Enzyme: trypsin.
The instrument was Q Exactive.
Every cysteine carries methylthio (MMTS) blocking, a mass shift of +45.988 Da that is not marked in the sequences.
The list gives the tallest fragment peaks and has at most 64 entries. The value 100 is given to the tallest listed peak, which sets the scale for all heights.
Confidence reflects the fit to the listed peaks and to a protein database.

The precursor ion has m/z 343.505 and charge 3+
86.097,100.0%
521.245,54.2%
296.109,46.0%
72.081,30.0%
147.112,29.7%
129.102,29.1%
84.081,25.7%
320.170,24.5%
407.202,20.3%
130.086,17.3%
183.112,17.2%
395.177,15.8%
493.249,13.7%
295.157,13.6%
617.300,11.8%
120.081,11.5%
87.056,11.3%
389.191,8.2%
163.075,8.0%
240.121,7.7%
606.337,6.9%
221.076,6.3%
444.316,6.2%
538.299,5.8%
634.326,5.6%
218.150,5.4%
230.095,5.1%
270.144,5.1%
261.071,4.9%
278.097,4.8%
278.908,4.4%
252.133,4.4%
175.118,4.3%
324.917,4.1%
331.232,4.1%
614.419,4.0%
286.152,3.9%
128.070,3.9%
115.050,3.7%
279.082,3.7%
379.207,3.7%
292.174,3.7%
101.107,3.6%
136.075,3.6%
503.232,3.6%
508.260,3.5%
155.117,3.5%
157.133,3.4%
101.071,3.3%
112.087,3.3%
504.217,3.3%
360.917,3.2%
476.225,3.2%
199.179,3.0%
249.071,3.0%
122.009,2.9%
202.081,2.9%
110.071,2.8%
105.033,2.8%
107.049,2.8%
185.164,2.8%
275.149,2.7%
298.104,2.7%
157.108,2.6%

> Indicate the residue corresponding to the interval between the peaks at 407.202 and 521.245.
The match is asparagine (N): gap 114.043, residue mass 114.043.

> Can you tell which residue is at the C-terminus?
The residue is lysine (K).

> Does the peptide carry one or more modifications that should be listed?
Nope.

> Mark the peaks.
y1 +K at 147.11, y2 +C at 296.11, y3 +V at 395.18, y4 +L at 508.26, b2 +RY at 320.17, b3 +S at 407.20, b4 +N at 521.25, b5 +L at 634.33, y1-H2O at 129.10, y1-NH3 at 130.09, y2-H2O at 278.10, y2-NH3 at 279.08, b3-H2O at 389.19, b4-H2O at 503.23, b4-NH3 at 504.22, b5-NH3 at 617.30, a2 at 292.17, a3 at 379.21, a4 at 493.25, a5 at 606.34, int. SN at 202.08, int. VC-CO at 221.08, int. VC at 249.07, imm V at 72.08, imm K-NH3 at 84.08, imm L/I at 86.10, imm N at 87.06, imm K at 101.11, imm R-NH3 at 112.09, imm Y at 136.08

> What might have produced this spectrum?
RYSNLVCK
Match confidence: 99%

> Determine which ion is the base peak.
The peak at m/z 86.097 is the ion imm L/I, which here means the immonium ion of leucine or isoleucine.